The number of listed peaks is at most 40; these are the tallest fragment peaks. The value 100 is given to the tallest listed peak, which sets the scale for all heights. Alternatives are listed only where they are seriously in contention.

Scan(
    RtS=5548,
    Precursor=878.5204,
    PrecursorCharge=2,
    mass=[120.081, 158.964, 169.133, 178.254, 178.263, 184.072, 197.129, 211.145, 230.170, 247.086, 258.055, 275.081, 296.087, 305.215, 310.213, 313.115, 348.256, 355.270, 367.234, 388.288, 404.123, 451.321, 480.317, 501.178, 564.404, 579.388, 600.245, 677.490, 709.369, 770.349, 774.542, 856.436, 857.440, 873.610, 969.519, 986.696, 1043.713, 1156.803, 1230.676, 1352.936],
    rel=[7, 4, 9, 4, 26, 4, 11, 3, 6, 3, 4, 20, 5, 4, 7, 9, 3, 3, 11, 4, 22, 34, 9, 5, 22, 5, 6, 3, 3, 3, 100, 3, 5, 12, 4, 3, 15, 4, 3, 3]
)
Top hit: NC(+57.02)EPVIGLVPILK(+304.21)
Match confidence: 0.99
Also possible: nothing close
Modifications: carbamidomethylation on C2 and a TMTpro tag on K13 | Theoretical neutral mass: 1755.0289 Da | Error: -1.5 ppm | Explained intensity: 77% | Bond coverage: 11 of 12 | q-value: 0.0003 | From protein: Small ribosomal subunit protein uS7m (Mrps7, Q80X85)
Marked peaks: 451.321 [y1]; 564.404 [y2]; 677.490 [y3]; 774.542 [y4]; 873.610 [y5]; 986.696 [y6]; 1043.713 [y7]; 1156.803 [y8]; 275.081 [b2]; 404.123 [b3]; 501.178 [b4]; 600.245 [b5]; 770.349 [b7]; 258.055 [b2-NH3]; 247.086 [a2]; 169.133 [PV-CO internal]; 197.129 [PV internal]; 211.145 [PI internal]; 310.213 [PVI internal]; 367.234 [PVIG internal]; 480.317 [PVIGL internal]; 579.388 [PVIGLV internal]; 305.215 [tag ion]

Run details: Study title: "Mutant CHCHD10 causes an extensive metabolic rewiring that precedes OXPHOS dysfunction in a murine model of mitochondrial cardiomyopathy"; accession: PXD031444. The analysed material came from Mus musculus. Proteolysis was carried out with trypsin. Run on Orbitrap Fusion Lumos, fragmented with HCD.